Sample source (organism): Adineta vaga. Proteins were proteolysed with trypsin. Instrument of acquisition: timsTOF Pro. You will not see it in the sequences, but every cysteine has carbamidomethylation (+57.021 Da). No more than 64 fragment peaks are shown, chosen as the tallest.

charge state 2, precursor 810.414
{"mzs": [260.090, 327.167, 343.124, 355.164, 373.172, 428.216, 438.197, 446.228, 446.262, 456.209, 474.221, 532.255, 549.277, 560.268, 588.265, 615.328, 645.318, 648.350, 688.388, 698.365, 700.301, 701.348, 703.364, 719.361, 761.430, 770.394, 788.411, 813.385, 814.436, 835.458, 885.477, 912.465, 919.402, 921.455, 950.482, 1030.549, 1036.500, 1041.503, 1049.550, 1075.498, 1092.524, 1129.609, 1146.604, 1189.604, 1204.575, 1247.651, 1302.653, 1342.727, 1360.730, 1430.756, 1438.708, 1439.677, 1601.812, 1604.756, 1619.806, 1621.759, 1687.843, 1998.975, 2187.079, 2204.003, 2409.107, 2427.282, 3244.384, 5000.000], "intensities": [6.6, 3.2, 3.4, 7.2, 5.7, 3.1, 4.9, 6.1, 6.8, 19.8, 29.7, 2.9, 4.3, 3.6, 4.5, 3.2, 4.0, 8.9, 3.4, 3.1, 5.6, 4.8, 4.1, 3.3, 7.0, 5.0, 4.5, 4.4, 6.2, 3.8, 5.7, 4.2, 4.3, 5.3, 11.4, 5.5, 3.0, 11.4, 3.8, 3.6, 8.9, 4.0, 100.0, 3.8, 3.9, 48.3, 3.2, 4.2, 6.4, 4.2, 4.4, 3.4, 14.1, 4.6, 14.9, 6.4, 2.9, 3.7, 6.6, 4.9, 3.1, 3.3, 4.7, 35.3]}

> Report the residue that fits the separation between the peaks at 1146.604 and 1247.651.
With a residue mass of 101.048, threonine (T) matches the gap of 101.047.

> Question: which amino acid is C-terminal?
K, that is, lysine.

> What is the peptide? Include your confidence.
1) DGSITPVDFEILADK [confident, 99%]

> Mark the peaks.
m/z 260.090: b3
m/z 355.164: b4-H2O
m/z 373.172: b4
m/z 446.228: a5
m/z 446.262: y4
m/z 456.209: b5-H2O
m/z 474.221: b5
m/z 588.265: int(PVDFE)
m/z 615.328: y11-H2O++
m/z 688.388: y6
m/z 701.348: int(PVDFEI)
m/z 835.458: y7
m/z 950.482: y8
m/z 1049.550: y9
m/z 1146.604: y10
m/z 1247.651: y11
m/z 1342.727: y12-H2O
m/z 1360.730: y12